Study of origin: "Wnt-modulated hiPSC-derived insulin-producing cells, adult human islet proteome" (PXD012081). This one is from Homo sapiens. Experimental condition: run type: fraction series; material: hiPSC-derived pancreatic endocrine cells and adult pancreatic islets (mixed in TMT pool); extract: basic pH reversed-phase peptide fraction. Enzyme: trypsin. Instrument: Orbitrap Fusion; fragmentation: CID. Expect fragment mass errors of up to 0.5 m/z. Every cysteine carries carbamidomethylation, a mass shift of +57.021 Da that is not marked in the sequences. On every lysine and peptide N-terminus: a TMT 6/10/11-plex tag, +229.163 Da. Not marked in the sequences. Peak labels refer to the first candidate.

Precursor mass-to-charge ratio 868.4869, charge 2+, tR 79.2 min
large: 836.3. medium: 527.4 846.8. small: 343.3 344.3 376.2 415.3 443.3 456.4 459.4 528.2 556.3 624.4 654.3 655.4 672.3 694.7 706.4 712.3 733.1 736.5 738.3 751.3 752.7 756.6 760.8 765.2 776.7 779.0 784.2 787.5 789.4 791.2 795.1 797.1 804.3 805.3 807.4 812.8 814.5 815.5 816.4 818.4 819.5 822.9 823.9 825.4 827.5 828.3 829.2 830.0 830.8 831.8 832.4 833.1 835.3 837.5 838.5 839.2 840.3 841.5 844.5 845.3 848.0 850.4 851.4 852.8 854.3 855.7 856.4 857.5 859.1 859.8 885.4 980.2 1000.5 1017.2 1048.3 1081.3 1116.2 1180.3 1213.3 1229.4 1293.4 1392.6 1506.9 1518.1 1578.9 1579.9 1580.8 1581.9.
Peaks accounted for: y1 +K 376.2 | y4 +NVM[+15.9949] 736.5 | b3 +NVL 556.3 | b4 +V 655.4 | b5 +T 756.6 | b6 +E 885.4 | b7 +D 1000.5
Likeliest peptide: NVLVTEDNVM[+15.9949]K
Chance of being right: 99%
Mods: oxidation on M10; Theoretical neutral mass: 1734.9592 Da; Share of listed intensity explained: 9%; Backbone bonds with an ion: 6 of 10; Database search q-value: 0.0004; Order not fixed by the main ion series: N1-L3, N8-M10